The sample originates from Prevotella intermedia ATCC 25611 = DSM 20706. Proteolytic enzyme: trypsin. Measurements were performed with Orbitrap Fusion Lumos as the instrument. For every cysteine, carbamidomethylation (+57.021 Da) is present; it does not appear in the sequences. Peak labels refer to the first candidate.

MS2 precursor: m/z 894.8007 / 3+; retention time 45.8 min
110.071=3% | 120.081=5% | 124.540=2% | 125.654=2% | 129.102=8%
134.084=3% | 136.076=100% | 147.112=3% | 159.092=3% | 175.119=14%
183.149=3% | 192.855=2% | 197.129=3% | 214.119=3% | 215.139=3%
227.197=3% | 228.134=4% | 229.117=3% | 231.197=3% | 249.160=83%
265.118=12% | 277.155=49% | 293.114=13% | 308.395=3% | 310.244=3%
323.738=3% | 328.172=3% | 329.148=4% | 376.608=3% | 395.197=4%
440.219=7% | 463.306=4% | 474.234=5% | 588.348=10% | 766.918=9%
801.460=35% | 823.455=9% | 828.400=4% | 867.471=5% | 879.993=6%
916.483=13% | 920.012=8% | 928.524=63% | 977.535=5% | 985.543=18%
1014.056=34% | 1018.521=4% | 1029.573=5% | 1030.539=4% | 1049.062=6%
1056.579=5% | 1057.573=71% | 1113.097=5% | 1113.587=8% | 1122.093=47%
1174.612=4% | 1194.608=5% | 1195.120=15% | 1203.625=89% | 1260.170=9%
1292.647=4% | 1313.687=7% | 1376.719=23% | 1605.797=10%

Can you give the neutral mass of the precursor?
Evaluating 3 × (m/z − 1.00728) gives 2681.380 Da.

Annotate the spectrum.
175.119 [y1], 588.348 [y5], 801.460 [y7], 916.483 [y8], 1029.573 [y9], 1376.719 [y12], 766.918 [y13 2+], 823.455 [y14 2+], 879.993 [y15 2+], 928.524 [y16 2+], 985.543 [y17 2+], 1014.056 [y18 2+], 1057.573 [y19 2+], 1122.093 [y20 2+], 1203.625 [y21 2+], 1260.170 [y22 2+], 277.155 [b2], 440.219 [b3], 1174.612 [y10-H2O], 920.012 [y16-NH3 2+], 1049.062 [y19-NH3 2+], 1113.097 [y20-H2O 2+], 1113.587 [y20-NH3 2+], 1195.120 [y21-NH3 2+], 249.160 [a2], 214.119 [int NV], 228.134 [int LN], 229.117 [int ID], 265.118 [int YE-CO], 293.114 [int YE], 329.148 [int DNV], 136.076 [Y immonium]

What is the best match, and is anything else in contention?
YLYESGNPLLRPSYIDNVSLNVR (0.99)

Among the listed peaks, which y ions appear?
y1, y5, y7, y8, y9, y12, y13, y14, y15, y16, y17, y18, y19, y20, y21 and y22.

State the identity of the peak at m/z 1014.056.
m/z 1014.056: y18 2+, the last 18 residues (GNPLLRPSYIDNVSLNVR), charge 2+.